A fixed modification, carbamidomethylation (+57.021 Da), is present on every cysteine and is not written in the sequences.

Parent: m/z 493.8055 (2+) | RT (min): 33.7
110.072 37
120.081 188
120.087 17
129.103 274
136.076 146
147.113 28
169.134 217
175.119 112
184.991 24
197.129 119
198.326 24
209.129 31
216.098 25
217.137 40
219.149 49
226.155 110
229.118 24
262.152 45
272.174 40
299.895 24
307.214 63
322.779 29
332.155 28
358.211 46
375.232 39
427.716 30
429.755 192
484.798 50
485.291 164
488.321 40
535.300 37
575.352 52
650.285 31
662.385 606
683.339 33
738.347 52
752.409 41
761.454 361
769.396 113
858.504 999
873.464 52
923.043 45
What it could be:
- KPVSSILSR	0.99
Modified residues: none
Chemical formula: C43H79N13O13
Precursor mass error: +4.5 ppm
Explained intensity: 69%
Protein match: Ena/VASP-like protein (EVL, Q9UI08)
Position in protein: 334-342
Neutral mass: 985.596 Da
Order not shown by the fragments: none
Peak assignments:
- 858.504: y8
- 662.385: y6
- 761.454: y7
- 169.134: int(PV-CO)
- 429.755: y8 2+
- 485.291: precursor-NH3 2+
- 197.129: int(PV)
- 175.119: y1
- 226.155: b2
- 307.214: b3-H2O
- 575.352: y5
- 484.798: precursor-H2O 2+
- 358.211: y3-NH3
- 262.152: y2
- 488.321: y4
- 375.232: y3
- 209.129: b2-NH3

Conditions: The analysed material came from Homo sapiens. How were the ions fragmented? By HCD.